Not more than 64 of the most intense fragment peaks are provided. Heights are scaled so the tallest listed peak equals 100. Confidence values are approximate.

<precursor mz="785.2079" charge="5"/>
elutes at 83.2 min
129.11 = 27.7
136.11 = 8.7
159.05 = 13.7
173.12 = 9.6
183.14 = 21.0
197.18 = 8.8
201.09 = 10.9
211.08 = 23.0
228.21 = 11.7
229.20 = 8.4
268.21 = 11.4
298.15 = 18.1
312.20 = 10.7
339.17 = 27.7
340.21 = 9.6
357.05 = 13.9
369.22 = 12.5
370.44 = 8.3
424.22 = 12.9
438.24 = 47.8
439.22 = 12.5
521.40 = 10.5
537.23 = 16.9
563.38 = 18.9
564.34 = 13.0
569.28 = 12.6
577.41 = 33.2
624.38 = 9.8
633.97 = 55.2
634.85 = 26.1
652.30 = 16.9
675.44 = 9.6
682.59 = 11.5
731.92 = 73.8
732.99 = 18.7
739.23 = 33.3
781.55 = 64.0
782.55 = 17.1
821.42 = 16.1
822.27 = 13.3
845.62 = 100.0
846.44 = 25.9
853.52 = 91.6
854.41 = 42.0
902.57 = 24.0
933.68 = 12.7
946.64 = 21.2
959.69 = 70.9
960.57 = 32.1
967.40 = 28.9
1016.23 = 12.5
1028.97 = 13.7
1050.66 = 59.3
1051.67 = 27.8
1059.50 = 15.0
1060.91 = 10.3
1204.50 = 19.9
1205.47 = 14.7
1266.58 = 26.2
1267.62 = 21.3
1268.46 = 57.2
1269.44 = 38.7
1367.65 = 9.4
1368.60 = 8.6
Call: RYQDAPGVEHIPVVQIDLSVPLKVPGM[+15.9949]PMSDQYVK
Estimated confidence: good, 90%
Runners-up: RYQDAPGVEHIPVVQIDLSVPLKVPGMPM[+15.9949]SDQYVK (speculative, 10%)
Positional isomers that this scan does not fully resolve.
Chemical formula: C176H281N45O52S2
Theoretical neutral mass: 3921.0169 Da
Precursor error: -3.5 ppm
Matched intensity: 52%
Bonds covered: 14 of 34
Protein match: AP-3 complex subunit delta-1 (Ap3d1, O54774)
Protein positions: 692-726
Organism: Mus musculus
Residues the ladder does not order: R1-H10, P12-V13, V14-Q15, P21-V24, P25-M27, P28-M29, Q32-K35
Assigned peaks for the leading candidate:
537.23	y4
652.30	y5
739.23	y6
967.40	y8
1268.46	y11
853.52	y15^2+
946.64	y17^2+
1060.91	y19^2+
577.41	b10^2+
1266.58	b11
633.97	b11^2+
731.92	b13^2+
845.62	b15^2+
959.69	b17^2+
1016.23	b18^2+
1059.50	b19^2+
1050.66	b19-H2O^2+
129.11	a1 or y1-H2O
136.11	Imm-Y
1267.62	b11 M+1
1269.44	y11 M+1

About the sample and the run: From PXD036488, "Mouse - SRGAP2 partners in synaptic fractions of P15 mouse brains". Source organism: Mus musculus. Recorded for this sample: strain: Swiss; material: brain synaptic membrane fraction; time: postnatal day 15; extract: co-immunoprecipitation, on-bead tryptic digest. Enzyme used for proteolysis: trypsin. For these measurements the instrument was Orbitrap Fusion and fragmentation was done by HCD. Fragments were measured at unit resolution, so match them within 0.5 m/z.